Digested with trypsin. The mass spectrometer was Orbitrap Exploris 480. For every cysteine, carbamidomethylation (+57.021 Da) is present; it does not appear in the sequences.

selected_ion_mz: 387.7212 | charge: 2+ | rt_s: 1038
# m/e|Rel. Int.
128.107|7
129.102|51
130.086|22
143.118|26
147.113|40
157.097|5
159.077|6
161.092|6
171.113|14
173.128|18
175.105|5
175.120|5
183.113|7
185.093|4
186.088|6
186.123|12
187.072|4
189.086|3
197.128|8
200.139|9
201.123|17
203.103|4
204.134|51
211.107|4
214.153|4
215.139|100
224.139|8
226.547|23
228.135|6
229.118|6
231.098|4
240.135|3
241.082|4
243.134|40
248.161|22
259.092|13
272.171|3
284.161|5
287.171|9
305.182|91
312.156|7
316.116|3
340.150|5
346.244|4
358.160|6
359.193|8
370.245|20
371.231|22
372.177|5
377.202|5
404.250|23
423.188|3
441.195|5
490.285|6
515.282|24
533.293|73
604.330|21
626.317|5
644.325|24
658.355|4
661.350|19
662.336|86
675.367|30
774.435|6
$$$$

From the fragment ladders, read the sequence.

Precursor neutral mass is 773.428 Da (m/z 387.7212, charge state 2+).

Beginning at water plus a proton (19.018), read the y ions from the C-terminus:
y1 147.113: +128.095 = K
y2 248.161: +101.048 = T
y3 377.202: +129.041 = E
y4 490.285: +113.083 = L/I
y5 604.330: +114.045 = N
y6 675.367: +71.037 = A
MH+ minus the last y ion: 99.07 = V

VANLETK matches; calculated mass 773.428 Da. The ladders do not distinguish L from I.

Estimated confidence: secure
Fragment matches: 147.113: y1, 248.161: y2, 377.202: y3, 490.285: y4, 604.330: y5, 675.367: y6, 171.113: b2, 129.102: y1-18, 130.086: y1-17, 359.193: y3-18, 143.118: a2, 774.435: parent